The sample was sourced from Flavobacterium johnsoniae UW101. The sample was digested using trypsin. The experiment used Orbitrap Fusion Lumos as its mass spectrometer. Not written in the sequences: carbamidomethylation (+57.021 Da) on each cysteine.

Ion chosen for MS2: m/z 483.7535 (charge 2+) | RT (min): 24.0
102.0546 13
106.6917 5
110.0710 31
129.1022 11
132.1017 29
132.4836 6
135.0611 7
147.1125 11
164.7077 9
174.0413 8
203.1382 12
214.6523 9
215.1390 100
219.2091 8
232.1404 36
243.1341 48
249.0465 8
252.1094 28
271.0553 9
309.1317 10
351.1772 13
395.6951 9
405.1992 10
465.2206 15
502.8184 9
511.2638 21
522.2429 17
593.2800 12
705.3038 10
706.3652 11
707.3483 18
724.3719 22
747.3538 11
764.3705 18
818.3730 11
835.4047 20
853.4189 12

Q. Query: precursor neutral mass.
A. 965.492 Da. Working: subtract the proton mass 1.00728 from the m/z, then multiply by 2.

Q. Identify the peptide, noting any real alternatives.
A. LEVNHNGAL, 99%

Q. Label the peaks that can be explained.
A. y1+ at 132.1017; y2+ at 203.1382; y5+ at 511.2638; y7+ at 724.3719; y8+ at 853.4189; b2+ at 243.1341; b6+ at 707.3483; b7+ at 764.3705; b8+ at 835.4047; b7-NH3+ at 747.3538; b8-NH3+ at 818.3730; a2+ at 215.1390; internal NH at 252.1094; internal HNG at 309.1317; internal VNH at 351.1772; internal VNHN at 465.2206; immonium E at 102.0546; immonium H at 110.0710